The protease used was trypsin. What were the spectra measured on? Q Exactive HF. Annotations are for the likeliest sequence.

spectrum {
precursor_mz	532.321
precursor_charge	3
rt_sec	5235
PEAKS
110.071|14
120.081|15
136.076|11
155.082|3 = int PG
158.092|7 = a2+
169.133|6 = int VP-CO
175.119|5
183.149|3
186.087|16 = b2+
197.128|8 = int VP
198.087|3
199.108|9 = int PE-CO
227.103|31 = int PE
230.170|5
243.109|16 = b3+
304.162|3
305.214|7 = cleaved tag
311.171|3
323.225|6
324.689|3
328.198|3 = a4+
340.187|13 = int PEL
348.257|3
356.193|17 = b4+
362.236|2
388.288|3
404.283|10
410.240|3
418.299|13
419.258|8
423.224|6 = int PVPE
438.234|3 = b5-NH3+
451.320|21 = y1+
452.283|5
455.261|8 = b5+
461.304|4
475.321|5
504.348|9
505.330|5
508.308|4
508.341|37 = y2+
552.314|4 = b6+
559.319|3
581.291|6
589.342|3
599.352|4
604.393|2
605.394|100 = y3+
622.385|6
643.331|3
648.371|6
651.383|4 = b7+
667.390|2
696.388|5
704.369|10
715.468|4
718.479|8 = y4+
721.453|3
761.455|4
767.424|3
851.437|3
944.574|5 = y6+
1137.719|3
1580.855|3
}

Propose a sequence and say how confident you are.
1. NAGLVPVPELPGK(+304.21) - very strong, 99%

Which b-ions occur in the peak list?
b2, b3, b4, b5, b6 and b7.

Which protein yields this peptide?
RCG34411, isoform CRA_a (Snx11, A6HIG1), residues 73 to 85.

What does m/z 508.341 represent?
At m/z 508.341 the ion is y2+, which denotes the last 2 residues (GK), charge 1+.